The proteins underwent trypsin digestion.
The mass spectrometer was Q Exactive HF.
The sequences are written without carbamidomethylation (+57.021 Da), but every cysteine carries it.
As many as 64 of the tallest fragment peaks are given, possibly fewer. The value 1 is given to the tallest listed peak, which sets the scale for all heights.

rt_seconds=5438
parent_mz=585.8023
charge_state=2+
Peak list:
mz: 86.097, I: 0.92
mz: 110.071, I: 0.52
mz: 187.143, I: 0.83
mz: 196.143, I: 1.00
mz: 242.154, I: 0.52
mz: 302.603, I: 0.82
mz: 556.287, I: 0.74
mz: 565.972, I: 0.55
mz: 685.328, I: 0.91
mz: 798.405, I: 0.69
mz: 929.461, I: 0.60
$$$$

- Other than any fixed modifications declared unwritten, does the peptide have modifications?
  Nope.

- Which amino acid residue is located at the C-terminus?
  Arginine (R)

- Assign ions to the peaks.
  86.097 immonium L/I | 242.154 b2+ | 556.287 y4+ | 685.328 y5+ | 798.405 y6+ | 929.461 y7+

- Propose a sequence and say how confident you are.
  QLMIEYFAR (confidence 99%)

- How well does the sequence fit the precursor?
  The m/z calculates to 585.8024, so the error is -0.2 ppm.

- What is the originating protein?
  DNA polymerase I (polA, A0A4Y4B5C0, Microbacterium maritypicum), residues 734 to 742.

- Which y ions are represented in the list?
  y4, y5, y6 and y7.